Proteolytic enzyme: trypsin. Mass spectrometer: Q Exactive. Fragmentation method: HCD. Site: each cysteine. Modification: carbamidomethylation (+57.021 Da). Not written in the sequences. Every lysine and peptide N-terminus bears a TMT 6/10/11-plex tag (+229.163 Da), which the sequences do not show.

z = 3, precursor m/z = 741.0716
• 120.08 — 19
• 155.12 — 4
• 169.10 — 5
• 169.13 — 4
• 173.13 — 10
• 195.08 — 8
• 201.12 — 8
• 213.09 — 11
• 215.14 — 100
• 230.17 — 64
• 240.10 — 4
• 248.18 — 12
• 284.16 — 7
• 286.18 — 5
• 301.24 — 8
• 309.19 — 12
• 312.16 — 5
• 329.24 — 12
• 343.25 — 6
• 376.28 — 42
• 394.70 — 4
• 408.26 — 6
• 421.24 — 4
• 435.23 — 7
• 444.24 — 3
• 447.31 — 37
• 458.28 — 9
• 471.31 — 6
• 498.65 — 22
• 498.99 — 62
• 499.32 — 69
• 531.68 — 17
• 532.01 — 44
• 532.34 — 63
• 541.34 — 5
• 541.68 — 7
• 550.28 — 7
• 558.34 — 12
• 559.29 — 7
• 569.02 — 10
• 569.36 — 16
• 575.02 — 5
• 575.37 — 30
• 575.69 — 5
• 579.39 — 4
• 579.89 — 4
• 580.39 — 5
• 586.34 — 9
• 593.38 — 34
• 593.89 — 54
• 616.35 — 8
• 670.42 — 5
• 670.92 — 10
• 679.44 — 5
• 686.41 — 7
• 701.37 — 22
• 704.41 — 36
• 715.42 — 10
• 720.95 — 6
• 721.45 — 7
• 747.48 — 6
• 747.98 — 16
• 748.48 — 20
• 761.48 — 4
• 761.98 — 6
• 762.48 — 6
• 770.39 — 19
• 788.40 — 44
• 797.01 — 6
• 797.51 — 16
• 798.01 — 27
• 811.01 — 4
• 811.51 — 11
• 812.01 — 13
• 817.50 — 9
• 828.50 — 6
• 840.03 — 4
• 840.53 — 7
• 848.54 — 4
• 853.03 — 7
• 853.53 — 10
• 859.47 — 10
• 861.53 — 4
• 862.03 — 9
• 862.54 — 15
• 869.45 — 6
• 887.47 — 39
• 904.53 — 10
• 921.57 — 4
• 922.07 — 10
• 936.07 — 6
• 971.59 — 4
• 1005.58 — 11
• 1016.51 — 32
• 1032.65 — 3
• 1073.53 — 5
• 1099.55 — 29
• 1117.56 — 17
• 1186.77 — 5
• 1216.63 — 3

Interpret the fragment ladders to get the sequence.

The precursor at m/z 741.0716, charge 3+, has a neutral mass of 2220.193 Da.

y ladder (C-terminus first), start = water + proton (19.018):
y1 376.28: +357.26 = K(+229.16)
y2 447.31: +71.03 = A
y3 575.37: +128.06 = Q
y4 704.41: +129.04 = E
y5 817.50: +113.09 = L/I
y6 904.53: +87.03 = S
y7 1005.58: +101.05 = T
MH+ exceeds the last y ion by 1215.62, corresponding to residues not identified by this step

Reading from the N-terminal end, the b series starts at a proton (1.007):
b1 343.25: +342.24 = L/I with the terminal +229.16
b2 471.31: +128.06 = Q
b3 586.34: +115.03 = D
b4 701.37: +115.03 = D
b5 788.40: +87.03 = S
b6 887.47: +99.07 = V
b7 1016.51: +129.04 = E
b8 1117.56: +101.05 = T
b9 1216.63: +99.07 = V

For the matched peptide, LQDDSVETVTSIEQAK, the calculated mass is 2220.189 Da. The mass differences alone cannot distinguish L from I.

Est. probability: 99%
Fragment annotation: y1 376.28; y2 447.31; y3 575.37; y4 704.41; y5 817.50; y6 904.53; y7 1005.58; b1 343.25; b2 471.31; b3 586.34; b4 701.37; b5 788.40; b6 887.47; b7 1016.51; b8 1117.56; b9 1216.63; y4-H2O 686.41; b5-H2O 770.39; b6-H2O 869.45; b8-H2O 1099.55; a3 558.34; a6 859.47; intact tag 230.17